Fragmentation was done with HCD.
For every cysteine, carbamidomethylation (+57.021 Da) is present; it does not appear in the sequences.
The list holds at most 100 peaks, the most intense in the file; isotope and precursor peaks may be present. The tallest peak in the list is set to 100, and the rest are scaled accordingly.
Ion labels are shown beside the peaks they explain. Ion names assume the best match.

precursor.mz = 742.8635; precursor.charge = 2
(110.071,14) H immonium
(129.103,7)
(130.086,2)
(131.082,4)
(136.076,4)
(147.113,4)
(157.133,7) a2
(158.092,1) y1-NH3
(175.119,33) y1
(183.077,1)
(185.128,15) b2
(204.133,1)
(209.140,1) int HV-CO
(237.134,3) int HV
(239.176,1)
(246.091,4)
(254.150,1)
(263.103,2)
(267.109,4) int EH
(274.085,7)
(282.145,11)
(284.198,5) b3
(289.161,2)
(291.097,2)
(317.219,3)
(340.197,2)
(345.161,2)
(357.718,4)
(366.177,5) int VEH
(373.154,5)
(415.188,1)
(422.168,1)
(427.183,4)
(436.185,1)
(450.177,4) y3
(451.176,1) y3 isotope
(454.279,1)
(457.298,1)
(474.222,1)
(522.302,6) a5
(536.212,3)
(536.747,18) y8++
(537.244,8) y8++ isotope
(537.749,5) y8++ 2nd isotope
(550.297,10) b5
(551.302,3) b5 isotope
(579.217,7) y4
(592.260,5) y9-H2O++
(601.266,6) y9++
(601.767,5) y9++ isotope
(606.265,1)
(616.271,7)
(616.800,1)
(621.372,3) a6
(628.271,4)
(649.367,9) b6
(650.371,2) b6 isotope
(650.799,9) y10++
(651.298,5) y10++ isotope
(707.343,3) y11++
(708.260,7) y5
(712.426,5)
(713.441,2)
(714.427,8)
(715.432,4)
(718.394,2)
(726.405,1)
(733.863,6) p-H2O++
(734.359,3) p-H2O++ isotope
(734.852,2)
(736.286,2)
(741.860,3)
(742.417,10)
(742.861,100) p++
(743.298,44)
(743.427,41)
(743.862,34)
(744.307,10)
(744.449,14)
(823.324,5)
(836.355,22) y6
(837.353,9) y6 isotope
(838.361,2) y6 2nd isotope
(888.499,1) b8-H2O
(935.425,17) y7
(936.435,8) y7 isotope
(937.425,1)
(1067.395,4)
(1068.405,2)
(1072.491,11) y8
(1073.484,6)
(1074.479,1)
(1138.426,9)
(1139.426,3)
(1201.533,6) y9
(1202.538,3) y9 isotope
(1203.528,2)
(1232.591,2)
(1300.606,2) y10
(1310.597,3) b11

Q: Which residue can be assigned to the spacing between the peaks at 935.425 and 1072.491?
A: Observed 137.066, residue mass 137.059, matched to histidine (H).

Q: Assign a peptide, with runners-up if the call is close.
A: ALVEHVKEECDR (0.99)